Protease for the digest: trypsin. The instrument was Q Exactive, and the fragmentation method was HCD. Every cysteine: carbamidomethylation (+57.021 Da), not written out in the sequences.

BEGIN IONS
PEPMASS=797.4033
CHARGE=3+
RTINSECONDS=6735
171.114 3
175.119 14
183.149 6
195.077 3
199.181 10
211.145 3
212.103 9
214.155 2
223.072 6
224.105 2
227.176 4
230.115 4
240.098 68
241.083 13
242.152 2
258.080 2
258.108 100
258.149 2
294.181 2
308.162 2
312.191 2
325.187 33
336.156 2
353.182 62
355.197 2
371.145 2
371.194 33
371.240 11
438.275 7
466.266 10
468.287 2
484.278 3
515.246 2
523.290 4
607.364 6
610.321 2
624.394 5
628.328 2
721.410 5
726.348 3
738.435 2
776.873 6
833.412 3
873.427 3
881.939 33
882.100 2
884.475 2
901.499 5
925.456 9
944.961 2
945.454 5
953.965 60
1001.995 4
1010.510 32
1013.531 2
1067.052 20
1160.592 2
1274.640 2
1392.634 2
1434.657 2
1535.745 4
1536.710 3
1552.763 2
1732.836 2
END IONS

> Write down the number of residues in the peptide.
Peptide length = 20 residues.

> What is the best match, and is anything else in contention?
EQIIGSPITCNFEYNPRPVR
Estimated confidence: 99%

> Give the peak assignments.
int(IG) at 171.11 | y1 at 175.12 | int(PI-CO) at 183.15 | int(II-CO) at 199.18 | int(PI) at 211.15 | int(NP) at 212.10 | int(QI-CO) at 214.16 | int(II) at 227.18 | a2 at 230.12 | b2-H2O at 240.10 | b2-NH3 at 241.08 | int(QI) at 242.15 | b2 at 258.11 | int(PIT-H2O) at 294.18 | int(PIT) at 312.19 | b3-H2O at 353.18 | int(IGSP) at 355.20 | b3 at 371.19 | y3 at 371.24 | b4-H2O at 466.27 | b4 at 484.28 | b5-H2O at 523.29 | y5-NH3 at 607.36 | b6-H2O at 610.32 | y5 at 624.39 | b6 at 628.33 | y6-NH3 at 721.41 | y11²⁺ at 726.35 | y6 at 738.44 | y12²⁺ at 776.87 | y13²⁺ at 833.41 | y14-NH3²⁺ at 873.43 | y14²⁺ at 881.94 | y7-NH3 at 884.48 | y7 at 901.50 | y15²⁺ at 925.46 | y16-H2O²⁺ at 944.96 | y16-NH3²⁺ at 945.45 | y16²⁺ at 953.97 | y17-NH3²⁺ at 1002.00 | y17²⁺ at 1010.51 | y18²⁺ at 1067.05 | y9-NH3 at 1160.59 | y10-NH3 at 1274.64 | y11-NH3 at 1434.66